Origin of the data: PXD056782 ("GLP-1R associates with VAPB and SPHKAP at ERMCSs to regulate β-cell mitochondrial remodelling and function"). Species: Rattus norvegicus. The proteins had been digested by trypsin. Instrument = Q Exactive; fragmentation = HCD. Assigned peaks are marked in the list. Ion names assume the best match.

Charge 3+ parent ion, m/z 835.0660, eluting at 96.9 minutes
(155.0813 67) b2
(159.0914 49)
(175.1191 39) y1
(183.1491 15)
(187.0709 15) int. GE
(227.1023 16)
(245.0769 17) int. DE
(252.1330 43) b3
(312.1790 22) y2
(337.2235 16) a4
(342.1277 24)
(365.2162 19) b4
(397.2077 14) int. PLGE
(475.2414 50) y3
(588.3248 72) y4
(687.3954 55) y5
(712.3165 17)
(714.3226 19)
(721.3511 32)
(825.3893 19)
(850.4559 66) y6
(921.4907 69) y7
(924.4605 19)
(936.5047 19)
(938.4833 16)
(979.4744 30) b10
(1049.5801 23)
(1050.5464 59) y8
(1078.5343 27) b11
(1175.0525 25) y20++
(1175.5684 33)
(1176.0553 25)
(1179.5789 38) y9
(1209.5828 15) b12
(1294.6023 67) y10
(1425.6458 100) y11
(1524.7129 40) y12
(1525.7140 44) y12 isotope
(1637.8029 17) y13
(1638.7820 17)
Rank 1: GPPLGEGEELVMDEEAYVLYHR (confident)
Mods: none
Matched intensity: 75%
Bonds covered: 16 of 21
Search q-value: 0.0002
From protein: Glutamate-rich WD repeat-containing protein 1 (Grwd1, Q5XI13)
Location: 38-59
Taxon: Rattus norvegicus
Neutral mass: 2502.176 Da
Stretches of unproven order: G1-P2, G5-E9